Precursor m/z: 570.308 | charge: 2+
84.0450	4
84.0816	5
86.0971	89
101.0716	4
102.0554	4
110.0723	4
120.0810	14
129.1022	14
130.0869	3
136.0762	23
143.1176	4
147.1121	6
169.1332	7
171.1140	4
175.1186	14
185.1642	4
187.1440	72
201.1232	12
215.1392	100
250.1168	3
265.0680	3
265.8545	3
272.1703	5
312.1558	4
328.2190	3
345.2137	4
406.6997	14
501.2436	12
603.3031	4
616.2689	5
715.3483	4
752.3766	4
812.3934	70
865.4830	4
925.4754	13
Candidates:
* TLLPVDYYR	0.99
PTMs: none
Calculated mass: 1138.6023 Da
Matched intensity: 78%
Cleavages seen: 6 of 8
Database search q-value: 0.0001
Fragment annotation:
L/I immonium	86.0971
Y immonium	136.0762
y1	175.1186
a2	187.1440
b2	215.1392
int. PVD	312.1558
b3	328.2190
y6^2+	406.6997
y3	501.2436
y4	616.2689
y5	715.3483
y6	812.3934
y7	925.4754

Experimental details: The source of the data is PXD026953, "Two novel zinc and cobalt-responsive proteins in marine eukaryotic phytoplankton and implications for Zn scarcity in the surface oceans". Conditions of this sample: organism: Thalassiosira pseudonana; strain: CCMP1335; material: whole cells; treatment: zinc added (no cobalt); time: log phase; medium: EDTA-buffered trace metal seawater medium. The enzyme used for digestion was trypsin. Acquisition instrument: Q Exactive.